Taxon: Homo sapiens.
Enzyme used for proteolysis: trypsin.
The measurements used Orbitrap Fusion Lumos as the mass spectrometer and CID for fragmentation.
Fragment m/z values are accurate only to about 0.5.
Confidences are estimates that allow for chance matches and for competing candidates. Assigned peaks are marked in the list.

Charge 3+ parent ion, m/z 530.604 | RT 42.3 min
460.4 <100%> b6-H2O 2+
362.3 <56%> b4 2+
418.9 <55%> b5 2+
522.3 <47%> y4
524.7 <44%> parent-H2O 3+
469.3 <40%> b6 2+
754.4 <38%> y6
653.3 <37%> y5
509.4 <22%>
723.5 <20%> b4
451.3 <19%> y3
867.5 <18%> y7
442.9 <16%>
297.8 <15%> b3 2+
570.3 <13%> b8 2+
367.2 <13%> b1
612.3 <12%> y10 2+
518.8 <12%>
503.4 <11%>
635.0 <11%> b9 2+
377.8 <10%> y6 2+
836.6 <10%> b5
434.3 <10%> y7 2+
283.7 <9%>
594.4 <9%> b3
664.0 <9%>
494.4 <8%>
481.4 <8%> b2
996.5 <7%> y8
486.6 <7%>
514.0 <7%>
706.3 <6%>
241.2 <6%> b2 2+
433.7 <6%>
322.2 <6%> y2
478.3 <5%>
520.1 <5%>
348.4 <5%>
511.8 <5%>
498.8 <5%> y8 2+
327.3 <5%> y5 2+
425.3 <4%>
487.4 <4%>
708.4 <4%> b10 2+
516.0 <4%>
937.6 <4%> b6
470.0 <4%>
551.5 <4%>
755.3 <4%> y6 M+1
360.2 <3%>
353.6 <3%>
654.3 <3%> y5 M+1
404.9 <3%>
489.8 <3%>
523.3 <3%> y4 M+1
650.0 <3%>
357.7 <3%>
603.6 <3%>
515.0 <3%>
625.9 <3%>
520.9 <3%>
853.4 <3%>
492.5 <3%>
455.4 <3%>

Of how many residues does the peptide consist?
Number of residues: 11.

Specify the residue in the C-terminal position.
It is arginine (R).

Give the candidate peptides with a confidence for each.
[+229.1629]-HNLELTMAEM[+15.9949]R
Certainty: 99%

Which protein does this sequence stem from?
MYND-type zinc finger-containing chromatin reader ZMYND8 (ZMYND8, Q9ULU4), residues 983 to 993.

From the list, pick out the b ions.
b1, b2, b3, b4, b5, b6, b8, b9 and b10.

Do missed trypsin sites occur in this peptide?
Count: 0.

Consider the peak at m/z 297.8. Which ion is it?
At m/z 297.8 the ion is b3 2+, which denotes the first 3 residues (HNL), charge 2+.